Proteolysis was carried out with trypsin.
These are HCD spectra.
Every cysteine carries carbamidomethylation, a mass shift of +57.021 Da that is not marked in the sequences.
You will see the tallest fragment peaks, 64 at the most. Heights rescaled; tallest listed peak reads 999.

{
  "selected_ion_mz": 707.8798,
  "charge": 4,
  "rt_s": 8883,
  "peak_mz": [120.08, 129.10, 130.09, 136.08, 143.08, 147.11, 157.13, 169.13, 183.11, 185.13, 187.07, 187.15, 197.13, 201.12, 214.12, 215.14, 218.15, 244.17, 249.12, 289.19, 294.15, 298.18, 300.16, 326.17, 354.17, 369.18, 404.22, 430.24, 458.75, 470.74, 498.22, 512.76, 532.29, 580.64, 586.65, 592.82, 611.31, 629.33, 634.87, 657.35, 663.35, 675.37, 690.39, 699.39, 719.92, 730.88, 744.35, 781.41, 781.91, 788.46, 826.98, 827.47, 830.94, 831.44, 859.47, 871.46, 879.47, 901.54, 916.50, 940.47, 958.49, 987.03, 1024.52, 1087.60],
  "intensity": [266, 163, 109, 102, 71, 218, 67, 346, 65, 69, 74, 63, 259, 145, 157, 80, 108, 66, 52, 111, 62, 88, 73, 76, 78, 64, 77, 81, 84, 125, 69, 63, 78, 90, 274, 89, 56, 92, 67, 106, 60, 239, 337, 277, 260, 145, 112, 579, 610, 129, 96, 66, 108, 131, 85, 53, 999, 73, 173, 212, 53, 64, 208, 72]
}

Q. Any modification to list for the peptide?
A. No, none.

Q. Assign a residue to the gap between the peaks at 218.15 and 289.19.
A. A gap of 71.04 fits alanine (A), residue mass 71.04.

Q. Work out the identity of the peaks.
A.
- 120.08: imm(F)
- 129.10: y1-H2O
- 130.09: y1-NH3
- 143.08: int(AA)
- 147.11: y1
- 157.13: a2
- 169.13: int(PV-CO)
- 185.13: b2
- 187.15: int(IT-CO)
- 197.13: int(PV)
- 201.12: y2-NH3
- 215.14: int(IT)
- 218.15: y2
- 249.12: int(TF)
- 289.19: y3
- 298.18: int(PVT)
- 369.18: int(PEAA)
- 586.65: y17 3+
- 592.82: y12 2+
- 629.33: y7
- 657.35: y13 2+
- 730.88: y14 2+
- 744.35: b7
- 781.41: y15 2+
- 781.91: y15 2+ iso1
- 830.94: y16 2+
- 831.44: y16 2+ iso1
- 879.47: y17 2+
- 940.47: b9-H2O
- 958.49: b9

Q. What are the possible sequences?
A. {"LATQSNEITIPVTFESRAQLGGPEAAK": 0.99}

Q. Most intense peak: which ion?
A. The signal at m/z 879.47 corresponds to y17 2+, namely the last 17 residues (PVTFESRAQLGGPEAAK), charge 2+.

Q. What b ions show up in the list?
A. b2, b7 and b9.